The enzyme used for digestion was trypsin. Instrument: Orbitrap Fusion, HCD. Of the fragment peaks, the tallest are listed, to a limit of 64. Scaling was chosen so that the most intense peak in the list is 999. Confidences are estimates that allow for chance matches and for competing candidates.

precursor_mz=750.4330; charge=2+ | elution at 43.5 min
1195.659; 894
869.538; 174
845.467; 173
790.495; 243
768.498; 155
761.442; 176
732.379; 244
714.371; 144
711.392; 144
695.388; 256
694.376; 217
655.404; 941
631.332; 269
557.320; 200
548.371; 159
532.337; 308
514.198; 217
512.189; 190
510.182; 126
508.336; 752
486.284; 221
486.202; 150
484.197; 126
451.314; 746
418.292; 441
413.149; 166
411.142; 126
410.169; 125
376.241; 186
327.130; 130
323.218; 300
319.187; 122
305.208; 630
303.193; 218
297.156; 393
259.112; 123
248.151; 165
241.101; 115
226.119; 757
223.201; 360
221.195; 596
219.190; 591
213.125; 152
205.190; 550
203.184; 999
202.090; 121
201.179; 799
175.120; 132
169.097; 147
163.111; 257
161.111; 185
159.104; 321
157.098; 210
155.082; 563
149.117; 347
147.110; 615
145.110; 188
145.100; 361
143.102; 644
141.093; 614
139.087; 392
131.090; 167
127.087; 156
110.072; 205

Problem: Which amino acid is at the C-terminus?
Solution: K, lysine.

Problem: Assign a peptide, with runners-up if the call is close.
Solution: [iTRAQ8plex]-PGGDTIFGK[iTRAQ8plex] (prob. 0.99)

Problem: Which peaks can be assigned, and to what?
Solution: 376.241 y4-NH3++; 451.314 y1; 508.336 y2; 631.332 b4; 655.404 y3; 714.371 b5-H2O; 732.379 b5; 768.498 y4; 845.467 b6; 869.538 y5